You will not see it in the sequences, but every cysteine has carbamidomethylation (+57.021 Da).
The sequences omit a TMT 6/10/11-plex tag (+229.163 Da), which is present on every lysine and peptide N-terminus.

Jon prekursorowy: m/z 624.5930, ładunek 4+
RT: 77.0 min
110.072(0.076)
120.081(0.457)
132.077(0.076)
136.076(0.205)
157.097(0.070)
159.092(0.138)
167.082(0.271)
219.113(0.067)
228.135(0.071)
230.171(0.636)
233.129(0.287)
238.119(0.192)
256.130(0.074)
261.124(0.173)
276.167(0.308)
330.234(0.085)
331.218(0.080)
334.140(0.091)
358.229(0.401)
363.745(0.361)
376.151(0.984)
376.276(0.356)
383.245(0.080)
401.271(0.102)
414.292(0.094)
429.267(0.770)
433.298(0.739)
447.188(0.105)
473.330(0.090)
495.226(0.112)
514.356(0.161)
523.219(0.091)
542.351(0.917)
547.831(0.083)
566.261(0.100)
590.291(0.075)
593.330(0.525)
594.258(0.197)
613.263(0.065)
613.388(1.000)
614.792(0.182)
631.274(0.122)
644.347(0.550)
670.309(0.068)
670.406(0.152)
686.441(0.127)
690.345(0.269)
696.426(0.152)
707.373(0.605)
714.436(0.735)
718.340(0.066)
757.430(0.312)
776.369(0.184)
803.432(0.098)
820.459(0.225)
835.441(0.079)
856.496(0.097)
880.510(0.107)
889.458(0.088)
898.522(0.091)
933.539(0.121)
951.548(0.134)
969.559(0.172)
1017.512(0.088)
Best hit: QALATPSAPYDFALLNCGK (prob. 99%)
Modified residues: only the fixed ones
Chemical formula: C107[13C]8H181N25[15N]2O32S
Monoisotopic mass: 2494.3296 Da
Precursor error: +5.3 ppm
Share of listed intensity explained: 75%
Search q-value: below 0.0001
Source protein: Myomesin-3 (Myom3, A2ABU4)
Taxon: Mus musculus
Measured neutral mass: 2494.343 Da
Fragment assignments:
y1	376.28
y2	433.30
y3	593.33
y4	707.37
y5	820.46
y6	933.54
b1	358.23
b2	429.27
b3	542.35
b4	613.39
b5	714.44
b7	898.52
b8	969.56
y4-NH3	690.35
y5-NH3	803.43
b5-H2O	696.43
b7-H2O	880.51
b8-H2O	951.55
a1	330.23
a2	401.27
a3	514.36
a5	686.44
int. FA	219.11
int. LN	228.14
int. PY-CO	233.13
int. PSA-H2O	238.12
int. PSA	256.13
int. PY	261.12
int. DFA	334.14
int. PYD	376.15
int. APYD	447.19
int. PYDF	523.22
int. PYDFA	594.26
int. PSAPYD	631.27
F immonium	120.08
Y immonium	136.08
cleaved tag	230.17
Apparently also in the isolation window: TPTDLVQLWQADTR, 3+, precursor 625.01. Ions: y2 276.17, y5 590.29, b4 644.35, b5 757.43, y6 776.37, b6 856.50, y7 889.46, y8 1017.51

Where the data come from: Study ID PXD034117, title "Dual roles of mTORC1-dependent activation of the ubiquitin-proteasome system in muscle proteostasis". The sample derives from Mus musculus. Conditions of this sample: material: skeletal muscle. The digesting enzyme was trypsin. The peptides were measured on Q Exactive HF.